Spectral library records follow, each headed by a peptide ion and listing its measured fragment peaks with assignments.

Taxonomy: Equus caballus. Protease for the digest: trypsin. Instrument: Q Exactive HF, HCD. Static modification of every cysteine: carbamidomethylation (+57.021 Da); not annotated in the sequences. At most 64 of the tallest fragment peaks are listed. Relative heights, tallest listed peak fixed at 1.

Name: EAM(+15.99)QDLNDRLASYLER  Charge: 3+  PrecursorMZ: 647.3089
101.071; 0.193 <Q immonium>
102.055; 0.208 <a1>
110.071; 0.238
120.081; 1.000
129.102; 0.994
130.087; 0.247
136.076; 0.518 <Y immonium>
143.118; 0.700
144.076; 0.176
147.113; 0.487
155.081; 0.216
157.133; 0.331
159.076; 0.403
159.092; 0.233
171.113; 0.374
173.092; 0.238 <a2>
175.119; 0.541 <y1>
177.102; 0.560
183.150; 0.234
185.129; 0.166
187.107; 0.244
188.103; 0.211
197.129; 0.155
199.108; 0.187
200.139; 0.186
201.123; 0.197
211.144; 0.280
215.138; 0.218
228.135; 0.153
242.150; 0.301
244.166; 0.339
260.197; 0.347
294.182; 0.166
314.134; 0.174
330.111; 0.648 <b3-H2O>
504.288; 0.349 <y8++>
533.239; 0.155
544.777; 0.427
561.800; 0.178 <y9++>
614.293; 0.334
618.819; 0.516 <y10++>
653.374; 0.203
655.374; 0.154
667.340; 0.297 <y5>
675.361; 0.929 <y11++>
704.390; 0.177
732.875; 0.858 <y12++>
738.379; 0.211 <y6>
765.383; 0.181
775.418; 0.217
779.388; 0.155
787.905; 0.193 <y13-H2O++>
788.392; 0.888 <y13-NH3++>
796.905; 0.810 <y13++>
802.405; 0.165
838.419; 0.223 <y14-CH4SO++>
851.464; 0.160 <y7>
870.422; 0.159 <y14++>
890.449; 0.414
991.492; 0.410
1001.482; 0.154
1077.527; 0.184
1078.501; 0.214
1088.546; 0.200
ID confidence: 0.99

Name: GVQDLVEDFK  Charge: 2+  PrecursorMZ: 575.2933
101.071; 0.278 <Q immonium>
110.072; 0.075
120.081; 0.424 <F immonium>
127.086; 0.052
128.107; 0.047
129.102; 1.000 <a2>
130.086; 0.138 <y1-NH3>
136.076; 0.175
141.102; 0.048
143.118; 0.137
147.113; 0.218 <y1>
155.081; 0.064
157.097; 0.189 <b2>
157.133; 0.140
159.076; 0.065
159.092; 0.094
167.093; 0.053
172.072; 0.049
172.108; 0.060
175.119; 0.190
183.149; 0.066
185.128; 0.075
185.165; 0.060 <LV-CO internal>
186.125; 0.049
199.180; 0.050
200.139; 0.070
201.124; 0.100 <DL-CO internal>
204.135; 0.060
211.144; 0.049
213.160; 0.057 <LV internal>
215.139; 0.054
216.098; 0.097 <QD-CO internal>
227.066; 0.060
229.117; 0.108 <DL internal>
244.092; 0.170 <QD internal>
270.108; 0.051
276.170; 0.053 <y2-H2O>
285.157; 0.050 <b3>
294.181; 0.526 <y2>
301.421; 0.048
340.150; 0.066
344.144; 0.097 <VED internal>
357.176; 0.087 <QDL internal>
400.182; 0.048 <b4>
409.209; 0.214 <y3>
439.219; 0.070
457.232; 0.048 <DLVE internal>
488.243; 0.167 <y8-H2O++>
520.241; 0.083 <y4-H2O>
538.249; 0.331 <y4>
573.337; 0.177
602.307; 0.075
637.318; 0.292 <y5>
682.301; 0.130
736.393; 0.067
750.403; 0.185 <y6>
776.353; 0.068
777.357; 0.082
835.463; 0.065
865.427; 0.265 <y7>
866.441; 0.104
964.496; 0.065
976.459; 0.160 <y8-NH3>
993.486; 0.113 <y8>
ID confidence: 0.99